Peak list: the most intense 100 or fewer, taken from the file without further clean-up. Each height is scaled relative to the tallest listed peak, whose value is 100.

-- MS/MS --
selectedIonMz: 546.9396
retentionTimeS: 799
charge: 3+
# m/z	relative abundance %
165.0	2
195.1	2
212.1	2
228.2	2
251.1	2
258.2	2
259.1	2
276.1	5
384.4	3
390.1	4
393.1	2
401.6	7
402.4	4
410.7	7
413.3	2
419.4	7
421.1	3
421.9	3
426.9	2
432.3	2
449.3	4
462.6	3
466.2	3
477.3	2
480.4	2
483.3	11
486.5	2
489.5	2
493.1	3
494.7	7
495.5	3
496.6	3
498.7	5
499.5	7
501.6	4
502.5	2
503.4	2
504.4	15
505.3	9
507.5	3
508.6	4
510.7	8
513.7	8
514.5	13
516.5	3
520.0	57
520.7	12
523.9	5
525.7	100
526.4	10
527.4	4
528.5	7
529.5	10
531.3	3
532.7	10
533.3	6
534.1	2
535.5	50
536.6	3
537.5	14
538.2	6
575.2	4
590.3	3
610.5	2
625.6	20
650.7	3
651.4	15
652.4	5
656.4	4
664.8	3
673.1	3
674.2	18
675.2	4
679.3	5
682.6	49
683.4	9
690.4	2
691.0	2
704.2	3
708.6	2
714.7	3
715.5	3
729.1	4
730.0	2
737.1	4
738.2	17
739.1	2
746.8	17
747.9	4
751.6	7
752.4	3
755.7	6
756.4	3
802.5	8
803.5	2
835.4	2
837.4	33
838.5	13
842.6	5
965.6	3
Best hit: M[+15.9949]QNGKVKWFNNEK (confidence 0.99)
Calculated mass: 1637.7984 Da | Precursor mass error: -0.9 ppm | Source protein: Cold shock protein CspD (cspD, P51777) | Species: Bacillus subtilis | Stretches of unproven order: M1-K5, N10-K13
Identified fragments: y7++ (483.3) | y4 (504.4) | y8++ (532.7) | y10++ or b10++ (625.6) | y5 (651.4) | y5 M+1 (652.4) | y11++ or b11++ (682.6) | b12++ or y12++ (746.8) | b7 (802.5) | b7 M+1 (803.5) | y6 (837.4) | y6 M+1 (838.5) | y7 (965.6)

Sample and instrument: Species: Bacillus subtilis subsp. subtilis str. 168. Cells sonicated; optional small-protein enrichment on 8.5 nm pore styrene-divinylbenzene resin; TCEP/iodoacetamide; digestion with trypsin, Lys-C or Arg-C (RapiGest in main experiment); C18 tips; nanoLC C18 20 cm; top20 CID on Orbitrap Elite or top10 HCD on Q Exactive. Peptides were produced with trypsin as the protease. Fragmentation mode: CID. Expect fragment mass errors of up to 0.5 m/z.